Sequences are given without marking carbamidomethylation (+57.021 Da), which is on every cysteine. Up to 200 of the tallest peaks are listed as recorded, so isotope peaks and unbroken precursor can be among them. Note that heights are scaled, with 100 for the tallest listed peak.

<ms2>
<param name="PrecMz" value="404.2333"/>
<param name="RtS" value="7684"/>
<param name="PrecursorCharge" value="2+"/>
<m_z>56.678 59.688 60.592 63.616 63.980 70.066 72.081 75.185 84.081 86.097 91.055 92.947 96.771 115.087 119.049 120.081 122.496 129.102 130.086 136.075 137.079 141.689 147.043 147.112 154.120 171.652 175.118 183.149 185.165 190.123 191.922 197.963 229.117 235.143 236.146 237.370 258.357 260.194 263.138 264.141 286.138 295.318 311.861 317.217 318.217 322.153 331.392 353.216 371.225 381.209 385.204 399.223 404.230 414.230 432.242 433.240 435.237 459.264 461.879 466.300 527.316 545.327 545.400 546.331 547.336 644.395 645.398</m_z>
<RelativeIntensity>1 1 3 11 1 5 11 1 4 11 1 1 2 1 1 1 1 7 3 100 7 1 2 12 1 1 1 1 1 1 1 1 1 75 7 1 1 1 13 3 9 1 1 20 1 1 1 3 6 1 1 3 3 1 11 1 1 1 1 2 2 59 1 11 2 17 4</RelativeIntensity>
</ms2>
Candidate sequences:
1. YVLDGLK, 0.98
Modifications: none | Formula: C38H62N8O11 | Monoisotopic mass: 806.4538 Da | Precursor error: -2.2 ppm | Explained intensity: 87% | Cleavages seen: 6 of 6 | Neutral mass: 806.452 Da | Residues the ladder does not order: none
Peak labels: imm. V 72.081 | imm. K-NH3 84.081 | imm. L/I 86.097 | y1-H2O 129.102 | y1-NH3 130.086 | imm. Y 136.075 | imm. Y 13C 137.079 | y1 147.112 | int(LD) 229.117 | a2 235.143 | a2 13C 236.146 | y2 260.194 | b2 263.138 | b2 13C 264.141 | int(LDG) 286.138 | y3 317.217 | y3 13C 318.217 | int(VLDG) 385.204 | int(LDGL) 399.223 | precursor 2+ 404.230 | y4-H2O 414.230 | y4 432.242 | y5-H2O 527.316 | y5 545.327 | y5 13C 546.331 | y5 13C2 547.336 | y6 644.395 | y6 13C 645.398

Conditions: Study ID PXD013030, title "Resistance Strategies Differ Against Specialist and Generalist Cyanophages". The peptides come from proteins digested with trypsin. Data were collected with HCD fragmentation on Q Exactive.